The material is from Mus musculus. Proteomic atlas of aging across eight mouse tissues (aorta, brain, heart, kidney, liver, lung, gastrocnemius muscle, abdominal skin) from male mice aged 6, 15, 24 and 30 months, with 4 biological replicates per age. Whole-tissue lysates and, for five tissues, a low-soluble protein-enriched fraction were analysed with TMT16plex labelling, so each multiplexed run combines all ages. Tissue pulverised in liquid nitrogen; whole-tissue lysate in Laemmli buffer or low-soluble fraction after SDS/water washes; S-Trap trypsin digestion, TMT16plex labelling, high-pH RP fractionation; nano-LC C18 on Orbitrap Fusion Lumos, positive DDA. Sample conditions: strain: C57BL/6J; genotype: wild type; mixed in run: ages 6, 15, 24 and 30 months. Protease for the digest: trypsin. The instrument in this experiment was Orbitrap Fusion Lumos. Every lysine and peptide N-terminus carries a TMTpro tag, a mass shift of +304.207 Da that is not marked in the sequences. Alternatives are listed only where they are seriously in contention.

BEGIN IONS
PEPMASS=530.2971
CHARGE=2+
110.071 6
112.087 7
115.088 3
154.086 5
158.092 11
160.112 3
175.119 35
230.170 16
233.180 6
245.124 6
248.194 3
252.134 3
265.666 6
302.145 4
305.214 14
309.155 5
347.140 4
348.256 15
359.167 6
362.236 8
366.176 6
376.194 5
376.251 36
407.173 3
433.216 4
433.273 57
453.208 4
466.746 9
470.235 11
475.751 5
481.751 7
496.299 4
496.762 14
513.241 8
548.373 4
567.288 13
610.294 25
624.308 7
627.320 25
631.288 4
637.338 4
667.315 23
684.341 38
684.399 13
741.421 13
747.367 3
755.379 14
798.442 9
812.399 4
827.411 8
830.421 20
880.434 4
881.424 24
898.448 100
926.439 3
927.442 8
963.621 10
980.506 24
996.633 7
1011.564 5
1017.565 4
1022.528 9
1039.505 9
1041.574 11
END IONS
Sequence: AGPPGGGSR (99%)
Modifications: only the fixed ones; Molecular formula: C38[13C]7H75N13[15N]2O14; Monoisotopic mass: 1058.5793 Da; Cleavages seen: 7 of 8; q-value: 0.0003; From protein: Cleavage and polyadenylation specificity factor subunit 6 (Cpsf6, Q6NVF9); Location: 186-194; Taxon: Mus musculus; Order taken from the database: none
Assigned peaks:
immonium R-NH3 112.087
y1-NH3+ 158.092
y1+ 175.119
y2-NH3+ 245.124
int GPP 252.134
y3-NH3+ 302.145
tag ion 305.214
int GPPG 309.155
a1+ 348.256
y4-NH3+ 359.167
int PPGGG 366.176
y4+ 376.194
b1+ 376.251
y5+ 433.216
b2+ 433.273
int PPGGGS 453.208
y6-NH3+ 513.241
y7-NH3+ 610.294
y7+ 627.320
y8-NH3+ 667.315
y8+ 684.341
b5+ 684.399
b6+ 741.421
b7+ 798.442